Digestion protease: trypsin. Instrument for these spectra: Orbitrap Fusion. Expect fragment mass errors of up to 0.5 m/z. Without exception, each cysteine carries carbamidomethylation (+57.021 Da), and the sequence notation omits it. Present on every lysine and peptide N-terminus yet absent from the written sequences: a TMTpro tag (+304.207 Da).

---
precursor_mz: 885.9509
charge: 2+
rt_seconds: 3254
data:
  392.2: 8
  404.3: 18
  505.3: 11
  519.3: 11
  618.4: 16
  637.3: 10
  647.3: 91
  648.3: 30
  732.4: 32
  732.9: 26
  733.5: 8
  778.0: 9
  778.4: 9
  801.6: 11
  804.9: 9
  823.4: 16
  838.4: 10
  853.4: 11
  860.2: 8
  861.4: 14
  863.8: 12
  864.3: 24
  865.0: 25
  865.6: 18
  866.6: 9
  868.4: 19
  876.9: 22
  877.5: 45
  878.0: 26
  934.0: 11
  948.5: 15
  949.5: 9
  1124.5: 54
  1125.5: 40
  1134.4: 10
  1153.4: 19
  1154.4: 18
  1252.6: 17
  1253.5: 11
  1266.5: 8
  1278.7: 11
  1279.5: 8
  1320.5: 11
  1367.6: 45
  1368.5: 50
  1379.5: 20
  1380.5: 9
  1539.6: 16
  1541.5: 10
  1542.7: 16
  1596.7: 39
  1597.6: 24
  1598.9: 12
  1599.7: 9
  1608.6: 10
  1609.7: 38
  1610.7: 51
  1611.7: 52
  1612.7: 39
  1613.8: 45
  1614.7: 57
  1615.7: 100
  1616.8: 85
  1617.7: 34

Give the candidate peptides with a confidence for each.
STGSWSTLQTQDR
Chance of being right: 0.99

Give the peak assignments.
647.3: y(5)
1124.5: b(8)
1125.5: b(8) 13C
1596.7: b(12)
648.3: y(5) 13C
1597.6: b(12) 13C
876.9: prec-H2O(2+)
1379.5: y(12)
1252.6: b(9)
823.4: b(5)
948.5: y(8)
861.4: y(7)
1253.5: b(9) 13C
1278.7: y(11)
519.3: y(4)
1134.4: y(9)
637.3: b(4)
949.5: y(8) 13C
1380.5: y(12) 13C
392.2: b(1)
1279.5: y(11) 13C